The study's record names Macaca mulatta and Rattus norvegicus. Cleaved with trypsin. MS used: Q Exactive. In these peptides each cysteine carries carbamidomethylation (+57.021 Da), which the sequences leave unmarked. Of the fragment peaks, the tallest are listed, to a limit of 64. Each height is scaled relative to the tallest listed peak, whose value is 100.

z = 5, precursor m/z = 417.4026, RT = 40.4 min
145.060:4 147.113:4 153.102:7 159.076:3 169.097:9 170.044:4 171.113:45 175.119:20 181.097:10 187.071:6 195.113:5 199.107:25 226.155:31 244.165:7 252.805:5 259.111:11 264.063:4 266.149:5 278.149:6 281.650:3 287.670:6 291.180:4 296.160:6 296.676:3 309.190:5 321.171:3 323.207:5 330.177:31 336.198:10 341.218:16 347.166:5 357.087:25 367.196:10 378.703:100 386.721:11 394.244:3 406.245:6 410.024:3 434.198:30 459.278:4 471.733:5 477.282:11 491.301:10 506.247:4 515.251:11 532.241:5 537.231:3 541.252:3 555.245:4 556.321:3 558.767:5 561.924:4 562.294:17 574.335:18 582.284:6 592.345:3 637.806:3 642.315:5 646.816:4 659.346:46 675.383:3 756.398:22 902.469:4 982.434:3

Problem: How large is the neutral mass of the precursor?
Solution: It comes to 2081.977 Da, via (m/z − 1.00728) × 5.

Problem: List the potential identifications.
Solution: TPPAPKT(+79.97)PPSSGEPPKSGDR
Reliability: very likely, 95%

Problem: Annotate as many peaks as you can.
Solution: 378.70 is y7²⁺; 659.35 is y6; 171.11 is a2; 330.18 is y6²⁺; 226.16 is internal PK; 434.20 is y4; 199.11 is b2; 756.40 is y7; 175.12 is y1; 574.34 is b6-H2O; 562.29 is y5; 515.25 is y10²⁺; 386.72 is b8-H3PO4²⁺; 181.10 is b2-H2O; 367.20 is b4; 491.30 is internal PPAPK; 169.10 is internal PA; 287.67 is b6-H2O²⁺; 187.07 is internal GE; 296.16 is b3; 582.28 is internal PPKSGD; 278.15 is b3-H2O; 266.15 is internal PPA; 558.77 is y11²⁺; 323.21 is internal PPK; 252.81 is y7³⁺; 347.17 is y3; 471.73 is y9²⁺; 195.11 is internal PP; 642.32 is y6-NH3; 646.82 is y13-H2O²⁺; 145.06 is internal SG; 506.25 is y10-H2O²⁺; 675.38 is b7-H3PO4; 296.68 is b6²⁺; 321.17 is y6-H2O²⁺; 159.08 is internal GE-CO; 394.24 is internal PAPK; 592.35 is b6; 281.65 is y5²⁺

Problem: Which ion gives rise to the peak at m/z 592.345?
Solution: The peak at m/z 592.345 is the ion b6, which here means the first 6 residues (TPPAPK), charge 1+.

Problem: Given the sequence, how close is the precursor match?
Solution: The m/z calculates to 417.4029, so the error is -0.8 ppm.

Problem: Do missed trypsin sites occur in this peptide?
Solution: The missed-cleavage count is 2, with no cut after K6 and K16.

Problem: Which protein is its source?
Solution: Isoform Tau-C of Microtubule-associated protein tau (MAPT, P57786-3, Macaca mulatta), residues 117 to 136 (other genes whose proteins hold it: 1).